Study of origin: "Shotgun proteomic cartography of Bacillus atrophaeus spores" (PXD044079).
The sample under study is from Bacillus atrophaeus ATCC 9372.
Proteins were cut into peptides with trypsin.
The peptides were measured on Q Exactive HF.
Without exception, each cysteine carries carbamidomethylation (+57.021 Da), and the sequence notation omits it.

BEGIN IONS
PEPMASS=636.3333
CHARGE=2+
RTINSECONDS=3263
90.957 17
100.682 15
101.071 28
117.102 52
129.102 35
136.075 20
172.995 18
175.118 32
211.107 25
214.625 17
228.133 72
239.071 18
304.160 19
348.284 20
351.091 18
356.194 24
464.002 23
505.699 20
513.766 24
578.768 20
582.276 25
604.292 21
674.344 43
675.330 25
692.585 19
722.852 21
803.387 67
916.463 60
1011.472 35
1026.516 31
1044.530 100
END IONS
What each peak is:
m/z 175.118: y1
m/z 304.160: y2
m/z 674.344: y5
m/z 803.387: y6
m/z 916.463: y7
m/z 1044.530: y8
m/z 228.133: b2
m/z 356.194: b3
m/z 1026.516: y8-H2O
m/z 513.766: y8-H2O++
m/z 211.107: b2-NH3
m/z 101.071: imm(Q)
Call: VQQLEQEIER [0.99]
Elemental formula: C53H90N16O20; Calculated monoisotopic mass: 1270.6517 Da; Bond coverage: 6 of 9; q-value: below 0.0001; Protein's organism: Bacillus atrophaeus